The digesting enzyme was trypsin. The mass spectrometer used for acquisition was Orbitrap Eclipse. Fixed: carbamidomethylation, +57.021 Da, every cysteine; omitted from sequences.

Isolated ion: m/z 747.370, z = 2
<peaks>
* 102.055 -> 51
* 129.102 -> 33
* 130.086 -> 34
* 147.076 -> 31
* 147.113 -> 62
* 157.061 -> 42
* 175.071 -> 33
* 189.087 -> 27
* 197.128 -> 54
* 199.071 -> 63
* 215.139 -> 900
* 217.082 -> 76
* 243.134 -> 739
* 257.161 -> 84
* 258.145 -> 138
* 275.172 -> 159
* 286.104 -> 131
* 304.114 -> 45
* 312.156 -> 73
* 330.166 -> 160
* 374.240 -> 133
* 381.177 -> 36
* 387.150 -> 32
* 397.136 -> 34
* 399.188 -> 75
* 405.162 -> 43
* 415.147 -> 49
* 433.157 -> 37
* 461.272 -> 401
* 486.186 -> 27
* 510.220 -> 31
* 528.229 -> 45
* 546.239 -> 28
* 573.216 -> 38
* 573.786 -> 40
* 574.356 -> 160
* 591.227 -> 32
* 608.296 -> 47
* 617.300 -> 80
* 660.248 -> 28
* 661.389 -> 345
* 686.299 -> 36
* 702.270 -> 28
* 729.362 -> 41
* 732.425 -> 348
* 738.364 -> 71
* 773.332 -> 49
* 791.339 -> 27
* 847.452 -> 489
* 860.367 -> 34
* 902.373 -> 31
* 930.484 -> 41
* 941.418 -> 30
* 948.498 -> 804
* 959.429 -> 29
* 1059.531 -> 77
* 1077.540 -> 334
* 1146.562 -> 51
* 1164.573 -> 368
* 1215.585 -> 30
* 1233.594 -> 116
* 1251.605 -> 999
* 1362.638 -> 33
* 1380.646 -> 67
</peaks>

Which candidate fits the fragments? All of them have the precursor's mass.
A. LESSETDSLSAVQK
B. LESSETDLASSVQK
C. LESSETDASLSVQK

LESSETDASLSVQK, candidate C. Count the b and y ions that match: 13 for A, 14 for B and 16 for C.

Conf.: 99%
Interpreted peaks: 1251.605 is y(12); 215.139 is a(2); 948.498 is y(9); 243.134 is b(2); 847.452 is y(8); 461.272 is y(4); 1164.573 is y(11); 732.425 is y(7); 661.389 is y(6); 1077.540 is y(10); 330.166 is b(3); 574.356 is y(5); 275.172 is y(2); 258.145 is y(2)-NH3; 374.240 is y(3); 286.104 is internal-ESS-H2O; 1233.594 is y(12)-H2O; 257.161 is y(2)-H2O; 617.300 is y(12)-H2O^2; 1059.531 is y(10)-H2O; 217.082 is internal-ES; 399.188 is b(4)-H2O; 312.156 is b(3)-H2O; 738.364 is prec-H2O^2; 1380.646 is y(13); 199.071 is internal-ES-H2O; 147.113 is y(1); 102.055 is imm E; 1146.562 is y(11)-H2O; 528.229 is b(5)-H2O; 304.114 is internal-ESS; 405.162 is internal-SSET; 157.061 is internal-SS-H2O; 930.484 is y(9)-H2O; 573.786 is y(11)-H2O^2; 433.157 is internal-ESSE; 130.086 is y(1)-NH3; 175.071 is internal-SS; 129.102 is y(1)-H2O; 1362.638 is y(13)-H2O; 902.373 is b(9)-H2O; 147.076 is internal-SS-CO; 546.239 is b(5); 189.087 is internal-ES-CO